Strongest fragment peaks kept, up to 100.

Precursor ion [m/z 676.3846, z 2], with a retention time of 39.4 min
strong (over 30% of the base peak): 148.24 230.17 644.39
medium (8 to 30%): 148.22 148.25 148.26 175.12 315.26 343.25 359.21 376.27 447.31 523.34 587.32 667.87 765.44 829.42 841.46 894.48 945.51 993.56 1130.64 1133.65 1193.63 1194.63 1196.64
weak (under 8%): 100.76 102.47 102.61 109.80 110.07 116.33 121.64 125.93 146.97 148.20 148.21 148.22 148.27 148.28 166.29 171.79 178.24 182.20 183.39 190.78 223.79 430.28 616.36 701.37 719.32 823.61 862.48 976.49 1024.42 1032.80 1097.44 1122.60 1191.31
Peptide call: (tmt)-EVENQFK(tmt)
Conf.: firm, 99%
Other candidates: none
PTMs: a TMT 6/10/11-plex tag on the N-terminus and a TMT 6/10/11-plex tag on K7
Elemental formula: C55[13C]8H100N12[15N]2O18
Theoretical neutral mass: 1350.7549 Da
Precursor mass error: -0.2 ppm
Backbone bonds with an ion: 6 of 6
Observed mass: 1350.755 Da
Residues whose order the peaks leave open: none
Matched peaks: y1 = 376.27, y2 = 523.34, y4 = 765.44, y5 = 894.48, y6 = 993.56, b1 = 359.21, b3 = 587.32, b4 = 701.37, b5 = 829.42, b6 = 976.49, a2 = 430.28, precursor-NH3 2+ = 667.87, whole tag = 230.17

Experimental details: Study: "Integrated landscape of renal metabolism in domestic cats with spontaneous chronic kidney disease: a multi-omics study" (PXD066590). The sample derives from Felis catus. Conditions of this sample: material: kidney cortex. The digestion used trypsin. Note that the instrument was Orbitrap Fusion Lumos.